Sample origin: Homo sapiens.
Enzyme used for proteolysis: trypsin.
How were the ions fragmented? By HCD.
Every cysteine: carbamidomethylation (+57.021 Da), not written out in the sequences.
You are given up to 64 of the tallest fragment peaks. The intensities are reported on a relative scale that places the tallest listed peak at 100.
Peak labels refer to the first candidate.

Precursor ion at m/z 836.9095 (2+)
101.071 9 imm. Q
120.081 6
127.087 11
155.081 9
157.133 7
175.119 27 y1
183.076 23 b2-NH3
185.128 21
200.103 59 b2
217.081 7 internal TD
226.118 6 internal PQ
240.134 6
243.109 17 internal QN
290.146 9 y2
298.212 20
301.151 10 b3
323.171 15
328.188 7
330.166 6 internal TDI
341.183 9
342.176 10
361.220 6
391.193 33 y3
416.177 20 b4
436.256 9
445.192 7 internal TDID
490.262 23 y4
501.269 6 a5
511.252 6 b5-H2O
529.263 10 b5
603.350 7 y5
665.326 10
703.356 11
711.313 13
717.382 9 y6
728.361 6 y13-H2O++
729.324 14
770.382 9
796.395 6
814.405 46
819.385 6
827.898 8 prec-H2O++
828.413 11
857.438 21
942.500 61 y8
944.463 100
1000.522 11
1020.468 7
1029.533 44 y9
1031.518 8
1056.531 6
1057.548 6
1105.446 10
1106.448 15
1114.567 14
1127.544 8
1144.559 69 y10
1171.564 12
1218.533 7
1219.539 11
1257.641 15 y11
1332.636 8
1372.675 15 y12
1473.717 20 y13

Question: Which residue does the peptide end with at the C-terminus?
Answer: Arginine [R].

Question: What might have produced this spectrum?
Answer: AQTDIDSPQNLVTDR, probability 0.99

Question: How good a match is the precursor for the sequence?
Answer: The expected m/z is 836.9105, making the error -1.2 ppm.

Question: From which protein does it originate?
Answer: Tenascin-N (TNN, Q9UQP3), residues 704 to 718.

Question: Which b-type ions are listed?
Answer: b2, b3, b4 and b5.